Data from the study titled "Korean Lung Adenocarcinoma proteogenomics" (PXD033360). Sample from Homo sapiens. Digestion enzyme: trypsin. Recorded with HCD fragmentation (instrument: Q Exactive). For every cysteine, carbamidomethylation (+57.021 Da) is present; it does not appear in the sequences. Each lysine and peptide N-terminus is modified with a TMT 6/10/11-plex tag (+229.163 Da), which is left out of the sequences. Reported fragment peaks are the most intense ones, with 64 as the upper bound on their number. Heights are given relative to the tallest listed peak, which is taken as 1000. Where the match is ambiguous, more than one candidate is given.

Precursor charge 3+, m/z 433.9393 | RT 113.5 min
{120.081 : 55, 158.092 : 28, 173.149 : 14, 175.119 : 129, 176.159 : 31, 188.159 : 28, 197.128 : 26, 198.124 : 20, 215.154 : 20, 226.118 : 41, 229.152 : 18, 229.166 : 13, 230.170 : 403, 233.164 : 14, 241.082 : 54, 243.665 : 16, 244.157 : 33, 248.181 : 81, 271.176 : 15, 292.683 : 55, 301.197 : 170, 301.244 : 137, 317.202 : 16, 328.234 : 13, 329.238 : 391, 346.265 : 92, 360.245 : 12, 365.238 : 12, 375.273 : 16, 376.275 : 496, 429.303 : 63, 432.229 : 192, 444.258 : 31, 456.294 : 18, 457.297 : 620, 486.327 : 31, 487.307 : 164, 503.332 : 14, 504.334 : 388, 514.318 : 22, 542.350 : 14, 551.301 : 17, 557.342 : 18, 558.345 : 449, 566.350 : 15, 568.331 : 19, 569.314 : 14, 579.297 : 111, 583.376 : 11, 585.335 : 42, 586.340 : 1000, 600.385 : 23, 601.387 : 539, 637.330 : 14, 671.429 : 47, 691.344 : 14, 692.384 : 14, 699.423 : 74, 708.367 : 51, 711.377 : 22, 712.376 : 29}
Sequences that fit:
  VQEIPQK - 99%
Modified residues: only the fixed ones
Elemental formula: C53[13C]8H104N12[15N]2O16
Precursor mass error: -0.2 ppm
Explained intensity: 79%
Bond coverage: 6 of 6
Protein: GDP-mannose 4,6 dehydratase (GMDS, O60547)
Residues: 162-168
Protein's organism: Homo sapiens
Observed mass: 1298.796 Da
Residues the ladder does not order: none
Assignments: 198.12 (internal PQ-28), 226.12 (internal PQ), 230.17 (cleaved tag), 244.16 (y2-17^2), 292.68 (y3-17^2), 301.20 (y3^2), 301.24 (a1), 329.24 (b1), 376.28 (y1), 429.30 (a2), 457.30 (b2), 486.33 (y2-18), 487.31 (y2-17), 504.33 (y2), 558.35 (a3), 568.33 (b3-18), 569.31 (b3-17), 583.38 (y3-18), 586.34 (b3), 601.39 (y3), 671.43 (a4), 699.42 (b4)